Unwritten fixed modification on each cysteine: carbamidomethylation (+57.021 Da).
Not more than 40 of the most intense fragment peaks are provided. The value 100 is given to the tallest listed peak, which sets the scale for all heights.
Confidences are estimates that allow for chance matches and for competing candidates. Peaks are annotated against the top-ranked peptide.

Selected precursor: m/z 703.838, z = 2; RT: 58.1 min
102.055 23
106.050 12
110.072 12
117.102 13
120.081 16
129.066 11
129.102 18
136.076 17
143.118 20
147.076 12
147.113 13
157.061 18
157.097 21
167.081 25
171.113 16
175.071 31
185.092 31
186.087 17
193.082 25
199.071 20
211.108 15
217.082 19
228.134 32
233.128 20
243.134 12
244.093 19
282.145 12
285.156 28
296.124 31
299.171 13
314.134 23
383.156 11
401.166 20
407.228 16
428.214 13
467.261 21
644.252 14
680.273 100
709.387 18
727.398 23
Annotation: 106.050 = y1; 193.082 = y2; 680.273 = y7; 228.134 = b2; 285.156 = b3; 727.398 = b7; 175.071 = y2-H2O; 211.108 = b2-NH3; 709.387 = b7-H2O; 296.124 = internal-PSE-H2O; 299.171 = internal-QGL; 314.134 = internal-PSE; 401.166 = internal-PSES; 428.214 = internal-QGLE; 102.055 = imm(E)
Candidates, best first: {"VQGLESIPSESSSS": "90%"}
Intensity explained: 49% | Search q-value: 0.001 | Protein: Bm3728, isoform c (Bm3728, A0A0J9XQD3)

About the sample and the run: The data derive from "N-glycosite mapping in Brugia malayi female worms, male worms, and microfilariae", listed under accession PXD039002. The sample derives from Brugia malayi. The study maps N-linked glycosylation sites across the proteome of the filarial parasite Brugia malayi at three host stages: adult female worms, adult male worms and microfilariae. Tryptic peptides were deglycosylated with PNGase F in 18O water, either without enrichment (total) or after Fbs1-GYR enrichment of N-glycopeptides. Each stage sample was a pooled lysate analysed in technical triplicate. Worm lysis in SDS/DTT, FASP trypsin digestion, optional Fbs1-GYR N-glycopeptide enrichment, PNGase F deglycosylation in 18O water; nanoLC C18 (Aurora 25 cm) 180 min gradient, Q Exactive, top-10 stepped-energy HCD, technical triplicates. Recorded for this sample: material: microfilariae; time: microfilariae; treatment: PNGase F deglycosylation in 18O water; extract: total tryptic peptides (no enrichment). Proteolysis: trypsin. Peptides were fragmented with HCD and the spectra were recorded on Q Exactive.